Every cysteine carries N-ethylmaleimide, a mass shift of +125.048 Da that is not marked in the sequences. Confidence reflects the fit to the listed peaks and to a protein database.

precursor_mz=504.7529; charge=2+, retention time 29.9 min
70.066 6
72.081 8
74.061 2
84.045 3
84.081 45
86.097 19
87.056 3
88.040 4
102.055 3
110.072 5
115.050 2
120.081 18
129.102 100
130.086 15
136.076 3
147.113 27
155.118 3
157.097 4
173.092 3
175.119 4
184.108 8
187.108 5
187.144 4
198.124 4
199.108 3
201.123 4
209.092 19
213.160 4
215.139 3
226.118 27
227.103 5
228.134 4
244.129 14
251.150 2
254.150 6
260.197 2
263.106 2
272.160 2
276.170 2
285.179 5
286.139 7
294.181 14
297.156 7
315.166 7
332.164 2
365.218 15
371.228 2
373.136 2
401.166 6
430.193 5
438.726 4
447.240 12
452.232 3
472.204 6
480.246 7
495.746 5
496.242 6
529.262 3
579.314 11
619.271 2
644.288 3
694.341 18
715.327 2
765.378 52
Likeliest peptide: DKADVDAFK - 99%
Elemental formula: C44H69N11O16; Theoretical neutral mass: 1007.4924 Da; Share of listed intensity explained: 74%; Cleavages seen: 8 of 8; Protein match: Translationally-controlled tumor protein homolog (tct-1, Q93573); Residues: 109-117; Taxon: Caenorhabditis elegans
Fragment assignments: imm. V 72.081 | imm. K-NH3 84.081 | a1 88.040 | imm. F 120.081 | y1-H2O 129.102 | y1-NH3 130.086 | y1 147.113 | b2-H2O 226.118 | b2-NH3 227.103 | b2 244.129 | y2-H2O 276.170 | int. ADV 286.139 | y2 294.181 | b3-H2O 297.156 | b3 315.166 | y3 365.218 | int. ADVD 401.166 | b4 430.193 | y8-NH3++ 438.726 | y8++ 447.240 | y4 480.246 | precursor-H2O++ 495.746 | precursor-NH3++ 496.242 | b5 529.262 | y5 579.314 | b6 644.288 | y6 694.341 | b7 715.327 | y7 765.378

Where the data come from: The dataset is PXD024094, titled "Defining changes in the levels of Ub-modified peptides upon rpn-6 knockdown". The biological material was derived from Caenorhabditis elegans. Experimental condition: material: whole worms; genotype: wild type; time: day 5 of adulthood; extract: diGly (K-ε-GG) peptide enrichment; treatment: vector RNAi (control). Digestion enzyme: trypsin. Fragment spectra were generated by HCD and measured on Q Exactive HF.